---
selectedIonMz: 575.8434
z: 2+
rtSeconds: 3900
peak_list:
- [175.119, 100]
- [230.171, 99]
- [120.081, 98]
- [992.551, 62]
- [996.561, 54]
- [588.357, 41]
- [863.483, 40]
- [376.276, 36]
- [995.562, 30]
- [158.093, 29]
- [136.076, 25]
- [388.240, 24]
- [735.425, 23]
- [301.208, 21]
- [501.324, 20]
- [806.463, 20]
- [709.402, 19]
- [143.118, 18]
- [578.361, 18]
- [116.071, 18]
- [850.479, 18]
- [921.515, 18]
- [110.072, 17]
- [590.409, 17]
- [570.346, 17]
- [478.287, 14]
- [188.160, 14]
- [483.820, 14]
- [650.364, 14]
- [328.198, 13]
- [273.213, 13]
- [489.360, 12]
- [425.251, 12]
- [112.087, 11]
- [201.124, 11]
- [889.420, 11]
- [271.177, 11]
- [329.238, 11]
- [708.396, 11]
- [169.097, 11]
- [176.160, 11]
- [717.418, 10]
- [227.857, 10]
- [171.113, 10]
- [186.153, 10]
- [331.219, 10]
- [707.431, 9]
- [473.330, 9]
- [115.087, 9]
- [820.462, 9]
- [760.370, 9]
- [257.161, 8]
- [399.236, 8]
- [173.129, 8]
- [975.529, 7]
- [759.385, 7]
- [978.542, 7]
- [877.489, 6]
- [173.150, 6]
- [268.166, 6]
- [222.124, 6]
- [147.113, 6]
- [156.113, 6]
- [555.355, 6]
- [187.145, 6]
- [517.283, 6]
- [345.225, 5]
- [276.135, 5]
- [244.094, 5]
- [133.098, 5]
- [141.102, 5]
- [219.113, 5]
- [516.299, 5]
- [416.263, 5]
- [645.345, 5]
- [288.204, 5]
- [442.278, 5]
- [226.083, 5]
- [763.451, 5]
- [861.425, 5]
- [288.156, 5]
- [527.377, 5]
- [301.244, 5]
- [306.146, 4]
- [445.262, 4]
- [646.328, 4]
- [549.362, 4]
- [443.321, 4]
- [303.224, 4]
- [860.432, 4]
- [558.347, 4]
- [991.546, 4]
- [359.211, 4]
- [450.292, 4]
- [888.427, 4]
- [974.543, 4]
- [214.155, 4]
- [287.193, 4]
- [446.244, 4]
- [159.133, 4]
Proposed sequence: (tmt)-ASISFAGIR, 99%
Mods: a TMT 6/10/11-plex tag on the N-terminus
Calculated monoisotopic mass: 1149.6709 Da
Precursor mass error: +1.2 ppm
Share of listed intensity explained: 48%
Cleavages seen: 8 of 8
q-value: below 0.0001
Source protein: Transcription factor (stwl, Q24156)
Peak identities:
- y(1), 175.119
- y(2), 288.204
- y(3), 345.225
- y(4), 416.263
- y(6), 650.364
- y(7), 763.451
- y(8), 850.479
- b(1), 301.208
- b(2), 388.240
- b(3), 501.324
- b(4), 588.357
- b(5), 735.425
- b(6), 806.463
- b(7), 863.483
- y(1)-NH3, 158.093
- y(2)-NH3, 271.177
- y(3)-NH3, 328.198
- y(4)-NH3, 399.236
- b(4)-H2O, 570.346
- b(5)-H2O, 717.418
- a(1), 273.213
- a(3), 473.330
- a(5), 707.431
- FAG internal, 276.135
- SIS internal, 288.156
- SFA internal, 306.146
- imm(R-NH3), 112.087
- imm(F), 120.081
- intact tag, 230.171

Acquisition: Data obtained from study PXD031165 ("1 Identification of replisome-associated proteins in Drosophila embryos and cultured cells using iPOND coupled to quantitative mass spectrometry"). Species sampled: Drosophila melanogaster. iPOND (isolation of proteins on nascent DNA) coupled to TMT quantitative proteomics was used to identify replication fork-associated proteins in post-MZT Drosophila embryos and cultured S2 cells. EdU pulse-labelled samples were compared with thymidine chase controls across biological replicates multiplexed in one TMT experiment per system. Recorded for this sample: extract: iPOND streptavidin pull-down of EdU-labelled nascent chromatin; multiplexed conditions: EdU pulse and thymidine chase replicates. Digestion of the proteins employed trypsin. The fragments were produced by HCD.